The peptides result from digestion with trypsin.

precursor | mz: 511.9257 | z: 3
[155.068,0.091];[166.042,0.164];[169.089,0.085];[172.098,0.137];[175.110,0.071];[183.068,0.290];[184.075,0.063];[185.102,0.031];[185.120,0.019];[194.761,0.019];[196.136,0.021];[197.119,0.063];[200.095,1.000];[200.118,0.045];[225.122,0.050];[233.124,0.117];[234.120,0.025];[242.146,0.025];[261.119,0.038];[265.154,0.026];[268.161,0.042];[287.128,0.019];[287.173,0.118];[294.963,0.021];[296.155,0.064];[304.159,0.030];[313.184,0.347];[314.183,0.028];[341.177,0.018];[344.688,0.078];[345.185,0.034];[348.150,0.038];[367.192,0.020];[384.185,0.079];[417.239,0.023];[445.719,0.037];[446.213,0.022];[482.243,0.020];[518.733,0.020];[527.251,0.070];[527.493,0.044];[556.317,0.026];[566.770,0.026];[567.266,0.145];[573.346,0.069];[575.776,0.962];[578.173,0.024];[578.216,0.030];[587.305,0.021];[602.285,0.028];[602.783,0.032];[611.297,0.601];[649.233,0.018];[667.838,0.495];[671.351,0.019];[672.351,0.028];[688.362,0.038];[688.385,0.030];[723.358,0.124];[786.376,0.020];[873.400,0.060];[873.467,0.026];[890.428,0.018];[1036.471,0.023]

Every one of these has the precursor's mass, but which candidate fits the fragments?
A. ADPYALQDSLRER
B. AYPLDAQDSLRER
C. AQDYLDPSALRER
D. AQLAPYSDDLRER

Option D. Counting the matched b and y ions gives 3 for A, 3 for B, 4 for C and 11 for D.

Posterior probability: 0.99
Ions assigned: 287.173: y4++, 296.155: b3-NH3, 304.159: y2, 313.184: b3, 344.688: y5++, 367.192: b4-NH3, 445.719: y7++, 518.733: y8-NH3++, 527.251: y8++, 556.317: y4-NH3, 566.770: y9-H2O++, 567.266: y9-NH3++, 573.346: y4, 575.776: y9++, 602.285: y10-H2O++, 602.783: y10-NH3++, 611.297: y10++, 667.838: y11++, 671.351: y5-NH3, 723.358: y12-NH3++, 786.376: y6-NH3, 873.400: y7-NH3, 890.428: y7, 1036.471: y8-NH3